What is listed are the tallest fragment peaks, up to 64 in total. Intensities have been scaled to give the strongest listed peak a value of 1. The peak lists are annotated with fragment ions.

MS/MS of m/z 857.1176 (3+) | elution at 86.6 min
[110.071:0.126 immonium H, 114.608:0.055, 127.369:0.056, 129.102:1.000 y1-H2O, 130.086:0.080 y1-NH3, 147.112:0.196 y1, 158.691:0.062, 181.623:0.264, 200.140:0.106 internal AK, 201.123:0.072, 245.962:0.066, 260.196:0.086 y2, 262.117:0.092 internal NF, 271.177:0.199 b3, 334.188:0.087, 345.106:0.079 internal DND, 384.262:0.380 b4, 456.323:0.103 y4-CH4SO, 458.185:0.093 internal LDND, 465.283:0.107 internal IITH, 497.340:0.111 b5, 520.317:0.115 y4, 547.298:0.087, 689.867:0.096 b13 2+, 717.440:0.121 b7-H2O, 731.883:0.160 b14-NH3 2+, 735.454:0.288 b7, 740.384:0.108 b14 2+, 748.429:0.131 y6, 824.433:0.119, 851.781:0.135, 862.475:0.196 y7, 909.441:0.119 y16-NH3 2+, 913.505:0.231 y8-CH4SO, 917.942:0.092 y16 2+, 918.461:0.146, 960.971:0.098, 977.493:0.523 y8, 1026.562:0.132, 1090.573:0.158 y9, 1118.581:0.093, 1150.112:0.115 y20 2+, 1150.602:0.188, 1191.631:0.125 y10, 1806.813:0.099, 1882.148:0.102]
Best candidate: AAKIITHPNFNGNTLDNDIM[+15.9949]LIK [99%]
Modifications: oxidation on M20
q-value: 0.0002
From protein: Trypsin (P00761)
Cleavage: one end was not made by the enzyme

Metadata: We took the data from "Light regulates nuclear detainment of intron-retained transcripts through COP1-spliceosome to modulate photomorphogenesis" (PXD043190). Sample organism: Arabidopsis thaliana. Recorded for this sample: genotype: DCS2 overexpression (YFP tag); treatment: immunoprecipitation bait DCS2 (YFP tag). Proteins were digested with trypsin. Precursors were fragmented using HCD; instrument: Orbitrap Fusion.